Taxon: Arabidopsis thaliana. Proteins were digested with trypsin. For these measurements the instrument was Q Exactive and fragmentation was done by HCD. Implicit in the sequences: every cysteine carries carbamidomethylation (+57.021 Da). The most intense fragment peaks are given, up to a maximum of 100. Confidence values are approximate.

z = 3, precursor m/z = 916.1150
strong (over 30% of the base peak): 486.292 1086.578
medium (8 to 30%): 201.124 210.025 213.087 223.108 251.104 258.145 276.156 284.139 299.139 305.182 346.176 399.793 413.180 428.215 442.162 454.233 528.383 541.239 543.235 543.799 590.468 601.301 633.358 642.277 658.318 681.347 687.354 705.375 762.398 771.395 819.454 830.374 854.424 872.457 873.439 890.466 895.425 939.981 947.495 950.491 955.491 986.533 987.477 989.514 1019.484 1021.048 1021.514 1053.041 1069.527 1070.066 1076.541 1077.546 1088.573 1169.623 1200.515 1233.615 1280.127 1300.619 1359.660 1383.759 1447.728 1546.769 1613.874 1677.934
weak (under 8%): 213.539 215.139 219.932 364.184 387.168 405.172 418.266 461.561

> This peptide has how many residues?
It contains 23 residues.

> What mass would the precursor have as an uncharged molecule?
With 1.00728 as the proton mass, (m/z − 1.00728) × 3 = 2745.323 Da.

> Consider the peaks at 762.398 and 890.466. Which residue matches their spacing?
The peaks are 128.068 apart, matching glutamine (Q) with residue mass 128.059.

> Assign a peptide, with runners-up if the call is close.
#1 ISYYDPDSKMVTLM(ox)PVQEFPIEK - confident, 99%

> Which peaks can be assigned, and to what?
276.156 = y2+, 486.292 = y4+, 633.358 = y5+, 762.398 = y6+, 890.466 = y7+, 989.514 = y8+, 1086.578 = y9+, 543.799 = y9++, 1233.615 = y10+, 1447.728 = y12+, 1053.041 = y18++, 201.124 = b2+, 364.184 = b3+, 642.277 = b5+, 1200.515 = b10+, 1300.619 = b22++, 258.145 = y2-H2O+, 872.457 = y7-H2O+, 873.439 = y7-NH3+, 1169.623 = y10-CH4SO+, 1383.759 = y12-CH4SO+, 346.176 = b3-H2O+, 213.087 = int(DP), 215.139 = int(TL), 223.108 = int(SY-CO), 251.104 = int(SY), 428.215 = int(PDSK), 442.162 = int(YYD), 454.233 = int(PVQE), 601.301 = int(PVQEF), 658.318 = int(PDSKMV)

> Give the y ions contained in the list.
y2, y4, y5, y6, y7, y8, y9, y10, y12 and y18.

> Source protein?
Coilin (COIL, Q8RWK8), residues 449 to 471.

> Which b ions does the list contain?
b2, b3, b5, b10 and b22.